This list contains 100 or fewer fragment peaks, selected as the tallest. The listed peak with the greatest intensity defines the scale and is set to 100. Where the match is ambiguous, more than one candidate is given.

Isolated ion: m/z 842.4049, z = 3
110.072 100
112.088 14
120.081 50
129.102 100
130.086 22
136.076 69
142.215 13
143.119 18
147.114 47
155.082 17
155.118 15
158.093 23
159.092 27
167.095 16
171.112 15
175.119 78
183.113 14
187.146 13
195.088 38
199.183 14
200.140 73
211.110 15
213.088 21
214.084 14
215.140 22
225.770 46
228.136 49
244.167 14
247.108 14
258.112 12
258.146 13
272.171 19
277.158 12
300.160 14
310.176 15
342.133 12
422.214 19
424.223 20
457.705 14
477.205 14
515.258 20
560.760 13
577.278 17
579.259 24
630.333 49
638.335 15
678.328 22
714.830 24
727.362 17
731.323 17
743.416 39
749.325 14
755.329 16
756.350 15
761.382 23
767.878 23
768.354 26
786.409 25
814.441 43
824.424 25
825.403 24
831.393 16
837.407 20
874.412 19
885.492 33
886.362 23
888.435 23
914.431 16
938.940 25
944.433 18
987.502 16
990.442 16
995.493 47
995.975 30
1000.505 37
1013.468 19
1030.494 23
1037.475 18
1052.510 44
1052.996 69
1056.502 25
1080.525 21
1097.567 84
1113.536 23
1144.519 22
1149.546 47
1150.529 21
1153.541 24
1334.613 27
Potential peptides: {"NLGHNLENVASQEPDAALGNGGLGR plus a sodium ion in place of a proton (+21.982 Da), site not determined": "90%"}
What each peak is:
y1	175.119
y7	630.333
y8	743.416
y9	814.441
y10	885.492
y11	1000.505
y12	1097.567
y16 2+	767.878
y18 2+	874.412
y19 2+	938.940
y20 2+	995.493
y21 2+	1052.510
b2	228.136
b4	422.214
b11	1149.546
b13 2+	714.830
y1-NH3	158.093
y12-NH3	1080.525
b2-NH3	211.110
a2	200.140
int VAS	258.146
H immonium	110.072
R-NH3 immonium	112.088

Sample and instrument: The enzyme used for digestion was trypsin. Ions fragmented via HCD.